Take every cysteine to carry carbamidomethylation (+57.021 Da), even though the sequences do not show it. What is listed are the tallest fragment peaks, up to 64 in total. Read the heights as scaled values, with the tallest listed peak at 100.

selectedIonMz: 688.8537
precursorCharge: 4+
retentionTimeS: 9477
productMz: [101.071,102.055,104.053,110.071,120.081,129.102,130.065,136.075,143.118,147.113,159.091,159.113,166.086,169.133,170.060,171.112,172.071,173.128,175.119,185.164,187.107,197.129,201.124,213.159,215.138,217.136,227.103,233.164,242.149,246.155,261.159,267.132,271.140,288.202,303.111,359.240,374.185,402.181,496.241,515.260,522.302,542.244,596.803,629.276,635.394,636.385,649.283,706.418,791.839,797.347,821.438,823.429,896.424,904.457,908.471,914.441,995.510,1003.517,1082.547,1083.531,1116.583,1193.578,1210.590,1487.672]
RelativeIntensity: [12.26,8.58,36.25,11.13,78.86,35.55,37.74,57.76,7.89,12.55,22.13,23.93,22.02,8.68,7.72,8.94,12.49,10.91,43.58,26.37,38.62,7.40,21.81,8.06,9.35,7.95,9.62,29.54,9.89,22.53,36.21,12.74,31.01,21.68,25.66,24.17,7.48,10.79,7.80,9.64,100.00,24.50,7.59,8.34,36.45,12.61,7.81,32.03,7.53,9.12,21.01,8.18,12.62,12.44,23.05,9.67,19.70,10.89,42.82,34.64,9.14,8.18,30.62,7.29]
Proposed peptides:
#1 VSPETVDSVIMGNVLQSSSDAIYLAR as its M+1 isotope 90%
Formula: C118H195N31O42S; Matched intensity: 62%; Bond coverage: 13 of 25; Protein: 3-ketoacyl-CoA thiolase, mitochondrial (ACAA2, P42765); Species: Homo sapiens; Measured neutral mass: 2751.386 Da (M+1 peak)
Explained peaks: 101.071 -> Q immonium; 102.055 -> E immonium; 104.053 -> M immonium; 136.075 -> Y immonium; 159.113 -> a2; 172.071 -> int GN; 173.128 -> int TV-CO; 175.119 -> y1; 185.164 -> int VI-CO; 187.107 -> b2; 201.124 -> int TV; 213.159 -> int VI; 227.103 -> int PE; 242.149 -> int LQ; 246.155 -> y2; 271.140 -> int GNV; 303.111 -> int MGN; 359.240 -> y3; 402.181 -> int MGNV; 496.241 -> b5-H2O; 522.302 -> y4; 542.244 -> int PETVD; 596.803 -> y11-H2O²⁺; 629.276 -> int PETVDS; 635.394 -> y5; 706.418 -> y6; 821.438 -> y7; 896.424 -> b9-H2O; 908.471 -> y8; 914.441 -> b9; 995.510 -> y9; 1003.517 -> y19-H2O²⁺; 1082.547 -> y10; 1193.578 -> y11-NH3; 1210.590 -> y11

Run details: The sample was sourced from Homo sapiens. Conditions of this sample: strain: primary erythroid progenitor (CFU-E) cells; material: whole cell lysate; clinical group: healthy donor; treatment: unstimulated, growth factor deprived; method: label-free LC-MS/MS, Q Exactive. The digesting enzyme was trypsin. The fragmentation method was HCD.